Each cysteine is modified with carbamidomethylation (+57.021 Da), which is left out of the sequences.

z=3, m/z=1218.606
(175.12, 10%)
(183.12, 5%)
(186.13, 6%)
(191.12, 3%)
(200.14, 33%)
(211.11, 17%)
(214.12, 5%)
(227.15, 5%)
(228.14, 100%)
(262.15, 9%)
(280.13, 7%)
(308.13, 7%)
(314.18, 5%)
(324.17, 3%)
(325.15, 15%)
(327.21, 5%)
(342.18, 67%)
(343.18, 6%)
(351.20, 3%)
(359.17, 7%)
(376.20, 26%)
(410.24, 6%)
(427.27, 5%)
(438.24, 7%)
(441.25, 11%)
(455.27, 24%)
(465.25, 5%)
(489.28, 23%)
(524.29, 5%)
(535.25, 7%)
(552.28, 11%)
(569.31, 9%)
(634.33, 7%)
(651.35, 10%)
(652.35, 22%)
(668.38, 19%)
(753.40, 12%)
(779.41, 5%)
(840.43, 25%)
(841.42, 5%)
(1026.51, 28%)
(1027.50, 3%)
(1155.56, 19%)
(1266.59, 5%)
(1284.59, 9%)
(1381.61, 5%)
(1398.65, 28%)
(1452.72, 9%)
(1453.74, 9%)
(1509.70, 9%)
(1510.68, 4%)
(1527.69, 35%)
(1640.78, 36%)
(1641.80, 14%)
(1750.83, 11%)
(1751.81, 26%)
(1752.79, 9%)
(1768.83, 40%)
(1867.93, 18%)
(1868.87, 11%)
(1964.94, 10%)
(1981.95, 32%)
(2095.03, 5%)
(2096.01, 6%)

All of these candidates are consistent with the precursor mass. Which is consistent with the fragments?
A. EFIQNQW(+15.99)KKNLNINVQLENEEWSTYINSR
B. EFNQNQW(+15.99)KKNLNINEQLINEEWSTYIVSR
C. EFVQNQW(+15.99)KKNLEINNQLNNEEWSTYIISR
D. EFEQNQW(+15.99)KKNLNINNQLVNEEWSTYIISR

A; EFIQNQW(+15.99)KKNLNINVQLENEEWSTYINSR.

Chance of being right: 99%
Peak annotations:
175.12  y1
186.13  int NV-CO
200.14  int NL-CO
214.12  int NV
228.14  int NL
262.15  y2
327.21  int INV
342.18  int NLN
343.18  int NLN 13C
359.17  y3-NH3
376.20  y3
441.25  int NINV
455.27  int NLNI
489.28  y4
652.35  y5
753.40  y6
840.43  y7
841.42  y7 13C
1026.51  y8
1027.50  y8 13C
1155.56  y9
1266.59  y10-H2O
1284.59  y10
1381.61  y11-NH3
1398.65  y11
1527.69  y12
1640.78  y13
1641.80  y13 13C
1750.83  y14-H2O
1751.81  y14-NH3
1752.79  y14-NH3 13C
1768.83  y14
1981.95  y16
2095.03  y17
2096.01  y17 13C